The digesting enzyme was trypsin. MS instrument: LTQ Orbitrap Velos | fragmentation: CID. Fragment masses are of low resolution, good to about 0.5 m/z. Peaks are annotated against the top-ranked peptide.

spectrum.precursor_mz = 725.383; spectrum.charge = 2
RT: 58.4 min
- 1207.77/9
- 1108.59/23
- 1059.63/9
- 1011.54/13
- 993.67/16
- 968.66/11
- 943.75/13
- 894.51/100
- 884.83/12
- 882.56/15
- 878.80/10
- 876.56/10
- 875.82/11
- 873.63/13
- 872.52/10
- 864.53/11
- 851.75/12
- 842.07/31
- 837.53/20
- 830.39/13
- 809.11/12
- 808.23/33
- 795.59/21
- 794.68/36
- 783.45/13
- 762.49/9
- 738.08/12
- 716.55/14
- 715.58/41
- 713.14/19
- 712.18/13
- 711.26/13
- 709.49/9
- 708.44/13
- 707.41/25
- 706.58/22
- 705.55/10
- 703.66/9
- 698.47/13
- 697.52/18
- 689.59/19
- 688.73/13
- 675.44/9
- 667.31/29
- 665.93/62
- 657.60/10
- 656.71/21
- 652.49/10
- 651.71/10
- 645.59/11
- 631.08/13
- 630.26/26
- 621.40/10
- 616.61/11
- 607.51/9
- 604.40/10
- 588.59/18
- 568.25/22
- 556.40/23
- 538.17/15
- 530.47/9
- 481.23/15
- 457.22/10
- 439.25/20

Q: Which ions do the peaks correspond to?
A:
568.25 → y4+
667.31 → y5+
837.53 → y7+
894.51 → y8+
1108.59 → y10+
1207.77 → y11+
604.40 → y11++
457.22 → b4+
556.40 → b5+
783.45 → b8+
882.56 → b9+
1011.54 → b10+
538.17 → b5-H2O+
864.53 → b9-H2O+
439.25 → y3+ or b4-H2O+
993.67 → y9+ or b10-H2O+

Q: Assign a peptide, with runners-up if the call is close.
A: EIVDVGGLVEYTR, 0.99